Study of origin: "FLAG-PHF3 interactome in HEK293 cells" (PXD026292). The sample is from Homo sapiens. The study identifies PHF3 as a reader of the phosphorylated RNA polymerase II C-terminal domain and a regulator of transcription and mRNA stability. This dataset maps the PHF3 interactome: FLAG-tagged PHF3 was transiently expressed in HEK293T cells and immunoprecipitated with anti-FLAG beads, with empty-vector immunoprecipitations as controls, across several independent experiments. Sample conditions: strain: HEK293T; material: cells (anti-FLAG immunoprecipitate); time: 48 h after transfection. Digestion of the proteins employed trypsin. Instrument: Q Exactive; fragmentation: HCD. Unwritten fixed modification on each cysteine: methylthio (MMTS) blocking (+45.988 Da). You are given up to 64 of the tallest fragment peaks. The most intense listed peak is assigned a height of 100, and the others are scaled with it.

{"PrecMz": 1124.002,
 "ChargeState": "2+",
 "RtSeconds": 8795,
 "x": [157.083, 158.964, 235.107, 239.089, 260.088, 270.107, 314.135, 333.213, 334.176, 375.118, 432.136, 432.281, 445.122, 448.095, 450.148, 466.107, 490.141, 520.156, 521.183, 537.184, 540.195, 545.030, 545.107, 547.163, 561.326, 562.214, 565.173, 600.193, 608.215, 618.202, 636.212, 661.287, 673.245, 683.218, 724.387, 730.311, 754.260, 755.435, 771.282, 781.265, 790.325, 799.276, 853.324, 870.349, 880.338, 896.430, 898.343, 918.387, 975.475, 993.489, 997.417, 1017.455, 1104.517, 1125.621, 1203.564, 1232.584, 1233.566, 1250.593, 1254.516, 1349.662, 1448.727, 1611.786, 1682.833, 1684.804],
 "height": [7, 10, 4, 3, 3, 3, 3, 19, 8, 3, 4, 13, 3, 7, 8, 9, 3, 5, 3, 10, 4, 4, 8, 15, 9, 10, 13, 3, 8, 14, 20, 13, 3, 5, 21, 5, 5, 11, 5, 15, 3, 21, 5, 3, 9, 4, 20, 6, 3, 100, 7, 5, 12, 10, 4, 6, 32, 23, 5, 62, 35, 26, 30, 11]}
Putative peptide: DGSCGVAYVVQEPGDYEVSVK - 0.99
Calculated monoisotopic mass: 2245.9871 Da; Intensity explained: 81%; Cleavages seen: 13 of 20; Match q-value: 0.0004; Protein match: Filamin-A (FLNA, P21333); Residues: 2290-2310; Species: Homo sapiens; Precursor neutral mass: 2245.989 Da
Assignments: [(333.213, "y(3)+"), (432.281, "y(4)+"), (561.326, "y(5)+"), (724.387, "y(6)+"), (896.430, "y(8)+"), (993.489, "y(9)+"), (1250.593, "y(11)+"), (1349.662, "y(12)+"), (1448.727, "y(13)+"), (1611.786, "y(14)+"), (1682.833, "y(15)+"), (260.088, "b(3)+"), (466.107, "b(5)+"), (565.173, "b(6)+"), (636.212, "b(7)+"), (799.276, "b(8)+"), (898.343, "b(9)+"), (997.417, "b(10)+"), (1254.516, "b(12)+"), (975.475, "y(9)-H2O+"), (1104.517, "y(10)-H2O+"), (1232.584, "y(11)-H2O+"), (1233.566, "y(11)-NH3+"), (448.095, "b(5)-H2O+"), (547.163, "b(6)-H2O+"), (618.202, "b(7)-H2O+"), (781.265, "b(8)-H2O+"), (880.338, "b(9)-H2O+"), (537.184, "a(6)+"), (608.215, "a(7)+"), (771.282, "a(8)+"), (870.349, "a(9)+"), (235.107, "int(AY)"), (270.107, "int(PGD)"), (334.176, "int(VAY)"), (562.214, "int(PGDYE)"), (661.287, "int(PGDYEV)")]